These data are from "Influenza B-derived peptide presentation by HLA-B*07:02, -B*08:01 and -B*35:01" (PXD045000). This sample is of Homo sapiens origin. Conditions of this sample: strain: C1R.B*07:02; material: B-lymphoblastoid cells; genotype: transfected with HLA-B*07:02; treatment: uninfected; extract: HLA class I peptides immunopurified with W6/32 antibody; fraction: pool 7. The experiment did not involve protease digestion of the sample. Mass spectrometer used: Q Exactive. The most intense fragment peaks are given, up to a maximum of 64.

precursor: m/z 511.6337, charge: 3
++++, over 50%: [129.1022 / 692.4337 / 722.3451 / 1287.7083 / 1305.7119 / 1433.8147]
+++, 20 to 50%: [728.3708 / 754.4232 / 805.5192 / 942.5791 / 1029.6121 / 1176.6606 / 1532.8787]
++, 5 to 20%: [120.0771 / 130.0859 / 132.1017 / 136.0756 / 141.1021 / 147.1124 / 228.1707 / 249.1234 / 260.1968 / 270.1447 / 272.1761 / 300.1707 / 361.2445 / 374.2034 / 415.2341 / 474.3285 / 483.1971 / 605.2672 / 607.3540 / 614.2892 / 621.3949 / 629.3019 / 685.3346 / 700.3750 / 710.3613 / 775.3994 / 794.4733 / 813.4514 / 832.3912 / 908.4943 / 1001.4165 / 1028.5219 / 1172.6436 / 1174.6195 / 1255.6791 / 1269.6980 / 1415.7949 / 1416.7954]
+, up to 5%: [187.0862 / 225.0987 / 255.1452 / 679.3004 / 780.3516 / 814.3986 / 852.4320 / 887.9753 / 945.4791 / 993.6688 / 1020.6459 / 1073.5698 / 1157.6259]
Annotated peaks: 147.11 (y1 +K), 260.20 (y2 +I), 361.24 (y3 +T), 474.33 (y4 +L), 621.39 (y5 +F), 692.43 (y6 +A), 805.52 (y7 +I), 942.58 (y8 +H), 1029.61 (y9 +S), 1305.71 (y11 +EF), 1433.81 (y12 +K), 228.17 (b2 +VK), 728.37 (b6), 1172.64 (b10), 129.10 (y1-18), 130.09 (y1-17), 1287.71 (y11-18), 1415.79 (y12-18), 1416.80 (y12-17), 710.36 (b6-18), 1255.68 (b11-18), 700.38 (a6), 1532.88 (precursor), 225.10 (int SH)
Possible peptides:
  VKEFSHIAFLTIK (near certain, 99%)
Modifications: none; Chemical formula: C74H117N17O18; Monoisotopic mass: 1531.8762 Da; Mass error: +2.0 ppm; Explained intensity: 65%; Bond coverage: 11 of 12; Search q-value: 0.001